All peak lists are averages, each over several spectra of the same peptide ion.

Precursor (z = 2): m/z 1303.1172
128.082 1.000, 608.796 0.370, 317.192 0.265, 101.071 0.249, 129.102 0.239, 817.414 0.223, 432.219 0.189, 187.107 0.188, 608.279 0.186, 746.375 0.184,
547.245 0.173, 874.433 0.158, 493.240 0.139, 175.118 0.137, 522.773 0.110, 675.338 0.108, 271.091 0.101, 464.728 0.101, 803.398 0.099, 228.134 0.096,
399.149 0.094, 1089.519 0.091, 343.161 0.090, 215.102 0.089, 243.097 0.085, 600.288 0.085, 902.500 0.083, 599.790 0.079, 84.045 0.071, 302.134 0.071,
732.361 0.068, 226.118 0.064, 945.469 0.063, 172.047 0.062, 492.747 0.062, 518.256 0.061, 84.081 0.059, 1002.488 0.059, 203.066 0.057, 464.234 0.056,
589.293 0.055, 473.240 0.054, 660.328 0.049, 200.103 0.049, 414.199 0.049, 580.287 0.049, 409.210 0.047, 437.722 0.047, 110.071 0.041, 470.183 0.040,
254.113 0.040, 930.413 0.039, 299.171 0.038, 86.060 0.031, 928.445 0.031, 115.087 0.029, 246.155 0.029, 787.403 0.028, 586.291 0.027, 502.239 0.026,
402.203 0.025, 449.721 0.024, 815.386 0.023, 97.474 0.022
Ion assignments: y1 (175.118) | y2 (246.155) | y3 (317.192) | y4 (432.219) | y5 (547.245) | y6 (675.338) | y7 (746.375) | y8 (817.414) | y9 (945.469) | b2 (215.102) | b3 (343.161) | y9-NH3 (928.445) | a2 (187.107) | VQA internal (299.171) | SDV internal (302.134) | DVQA internal (414.199) | immonium Q-NH3 (84.045) | immonium K-NH3 (84.081) | immonium Q (101.071)
Interpretation: VDQLSNDVNAM(+15.99)RSDVQAAKDDAAR
Estimated confidence: high, 90%
PTMs: oxidation on M11
Elemental formula: C103H173N35O42S
Matched intensity: 35%
Bond coverage: 11 of 23

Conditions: The sample derives from Escherichia coli. Fragmentation was carried out by HCD.